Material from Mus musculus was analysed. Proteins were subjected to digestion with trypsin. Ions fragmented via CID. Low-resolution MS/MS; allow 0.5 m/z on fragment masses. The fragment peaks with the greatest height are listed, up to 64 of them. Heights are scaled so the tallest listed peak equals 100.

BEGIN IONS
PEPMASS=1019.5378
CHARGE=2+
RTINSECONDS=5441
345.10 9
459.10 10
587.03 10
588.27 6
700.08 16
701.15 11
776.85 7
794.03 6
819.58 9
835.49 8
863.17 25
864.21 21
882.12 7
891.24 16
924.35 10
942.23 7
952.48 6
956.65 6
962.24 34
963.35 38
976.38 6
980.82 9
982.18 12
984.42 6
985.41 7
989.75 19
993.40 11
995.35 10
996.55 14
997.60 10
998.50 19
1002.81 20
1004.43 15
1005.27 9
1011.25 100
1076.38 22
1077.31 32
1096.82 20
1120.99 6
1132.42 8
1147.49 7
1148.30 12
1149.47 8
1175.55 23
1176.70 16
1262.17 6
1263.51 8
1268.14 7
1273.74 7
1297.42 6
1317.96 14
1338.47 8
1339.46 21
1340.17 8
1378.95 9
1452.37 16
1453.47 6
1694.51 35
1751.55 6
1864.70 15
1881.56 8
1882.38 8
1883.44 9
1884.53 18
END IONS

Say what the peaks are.
345.10 b(1) | 459.10 b(2) | 587.03 b(3) | 700.08 b(4) | 863.17 b(5) | 962.24 b(6) | 1011.25 precursor-NH3^2 | 1076.38 y(8) | 1148.30 b(7) | 1149.47 b(7) isotope | 1175.55 y(9) | 1176.70 y(9) isotope | 1262.17 b(8) | 1338.47 y(10)

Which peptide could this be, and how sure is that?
{"[+229.1629]-DNQLYVWNNNFILR": "98%"}

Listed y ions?
y8, y9 and y10.